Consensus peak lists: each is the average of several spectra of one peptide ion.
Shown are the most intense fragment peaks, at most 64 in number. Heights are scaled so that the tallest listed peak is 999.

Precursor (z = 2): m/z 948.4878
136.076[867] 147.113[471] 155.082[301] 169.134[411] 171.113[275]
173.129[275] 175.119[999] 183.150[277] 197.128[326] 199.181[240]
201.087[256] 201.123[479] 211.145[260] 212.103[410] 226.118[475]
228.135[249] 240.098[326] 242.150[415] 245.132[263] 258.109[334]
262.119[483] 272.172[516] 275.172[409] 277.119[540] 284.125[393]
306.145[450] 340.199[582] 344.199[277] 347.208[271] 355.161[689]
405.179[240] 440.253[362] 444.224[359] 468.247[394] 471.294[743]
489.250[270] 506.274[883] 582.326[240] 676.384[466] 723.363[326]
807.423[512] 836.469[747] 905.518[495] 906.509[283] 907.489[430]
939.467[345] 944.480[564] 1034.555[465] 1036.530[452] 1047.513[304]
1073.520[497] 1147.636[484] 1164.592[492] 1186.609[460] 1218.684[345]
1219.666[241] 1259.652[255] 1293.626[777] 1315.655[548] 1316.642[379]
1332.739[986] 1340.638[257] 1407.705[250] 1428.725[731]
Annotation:
175.119 → y(1)
506.274 → y(4)
676.384 → y(6)
807.423 → y(7)
944.480 → y(8)
1073.520 → y(9)
1186.609 → y(10)
1315.655 → y(11)
1428.725 → y(12)
155.082 → b(2)
284.125 → b(3)
355.161 → b(4)
468.247 → b(5)
489.250 → y(4)-NH3
440.253 → a(5)
1316.642 → y(11) iso1
First choice: GPEAILELEHMGLPFSR - 99%
Mods: none
Matched intensity: 30%
From protein: Succinate dehydrogenase flavoprotein subunit (sdhA, P0AC41)
Species: Escherichia coli

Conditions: The material is from Escherichia coli. Fragmentation | HCD.